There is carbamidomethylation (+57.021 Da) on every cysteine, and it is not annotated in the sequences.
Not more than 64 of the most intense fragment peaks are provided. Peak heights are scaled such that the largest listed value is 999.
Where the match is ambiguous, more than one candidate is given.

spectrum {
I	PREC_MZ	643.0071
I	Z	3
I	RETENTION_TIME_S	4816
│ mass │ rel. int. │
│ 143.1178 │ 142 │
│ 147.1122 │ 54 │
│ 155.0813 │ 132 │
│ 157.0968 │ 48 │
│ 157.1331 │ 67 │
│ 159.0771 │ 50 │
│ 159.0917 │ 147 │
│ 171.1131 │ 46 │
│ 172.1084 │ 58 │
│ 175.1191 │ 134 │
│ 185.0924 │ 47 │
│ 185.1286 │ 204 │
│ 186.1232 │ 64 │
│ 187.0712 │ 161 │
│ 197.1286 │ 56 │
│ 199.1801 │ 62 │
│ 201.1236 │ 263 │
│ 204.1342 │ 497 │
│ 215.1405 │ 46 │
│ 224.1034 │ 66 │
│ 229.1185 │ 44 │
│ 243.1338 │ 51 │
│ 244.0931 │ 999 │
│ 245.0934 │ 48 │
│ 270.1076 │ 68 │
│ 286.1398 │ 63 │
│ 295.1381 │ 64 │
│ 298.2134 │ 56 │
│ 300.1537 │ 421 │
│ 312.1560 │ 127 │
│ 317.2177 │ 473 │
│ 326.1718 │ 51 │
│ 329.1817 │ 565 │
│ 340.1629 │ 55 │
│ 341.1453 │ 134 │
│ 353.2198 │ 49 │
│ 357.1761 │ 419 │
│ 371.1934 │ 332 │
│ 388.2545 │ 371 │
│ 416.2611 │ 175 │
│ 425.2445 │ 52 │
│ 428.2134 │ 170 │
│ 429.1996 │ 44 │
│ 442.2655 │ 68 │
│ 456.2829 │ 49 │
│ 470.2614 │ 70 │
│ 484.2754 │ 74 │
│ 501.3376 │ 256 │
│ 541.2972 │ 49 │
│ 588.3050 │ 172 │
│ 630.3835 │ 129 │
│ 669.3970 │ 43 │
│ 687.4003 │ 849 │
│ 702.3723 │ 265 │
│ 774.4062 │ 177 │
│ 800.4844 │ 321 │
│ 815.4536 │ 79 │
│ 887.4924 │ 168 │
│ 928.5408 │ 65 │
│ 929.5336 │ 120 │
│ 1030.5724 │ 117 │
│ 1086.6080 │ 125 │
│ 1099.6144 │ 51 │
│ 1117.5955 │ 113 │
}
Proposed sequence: AGDIIADGPSTELGELALGK
How sure: almost certain, 99%
Modified residues: none
Molecular formula: C83H139N21O31
Mass error: +2.5 ppm
Backbone bonds with an ion: 15 of 19
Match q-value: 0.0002
Precursor neutral mass: 1925.999 Da
Order taken from the database: A1-D3, D7-P9
Fragment assignments:
143.1178 → internal LG-CO
147.1122 → y1
155.0813 → internal GP
157.0968 → internal PS-CO
157.1331 → internal IA-CO
159.0771 → internal AD-CO
171.1131 → internal LG
185.0924 → internal PS
185.1286 → internal IA
186.1232 → y2-H2O
187.0712 → internal AD
201.1236 → internal DI-CO
204.1342 → y2
215.1405 → internal EL-CO
229.1185 → internal DI
243.1338 → internal EL
244.0931 → b3
270.1076 → internal DGP
286.1398 → internal GDI
298.2134 → internal IIA
300.1537 → internal IAD
317.2177 → y3
329.1817 → a4
341.1453 → internal ADGP
357.1761 → b4
371.1934 → internal GELA
388.2545 → y4
442.2655 → a5
470.2614 → b5
501.3376 → y5
541.2972 → b6
630.3835 → y6
669.3970 → y7-H2O
687.4003 → y7
800.4844 → y8
929.5336 → y9
1030.5724 → y10
1117.5955 → y11
Probably co-isolated: EAEVSEIGQVLSVGDGIAR [z=3] - y1 175.1191, y4 416.2611, b4 429.1996, y6 588.3050, y8 774.4062, y9 887.4924

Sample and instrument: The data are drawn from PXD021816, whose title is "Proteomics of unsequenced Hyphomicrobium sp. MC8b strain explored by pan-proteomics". The sample comes from Hyphomicrobium sp. MC8b. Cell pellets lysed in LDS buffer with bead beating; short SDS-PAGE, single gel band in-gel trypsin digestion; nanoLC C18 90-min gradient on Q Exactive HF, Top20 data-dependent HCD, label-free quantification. Sample conditions: strain: MC8b; material: cells; medium: mineral minimal medium; time: exponential phase; genome: PRJEB40967. Proteolytic enzyme: trypsin. The mass spectrometer was Q Exactive HF.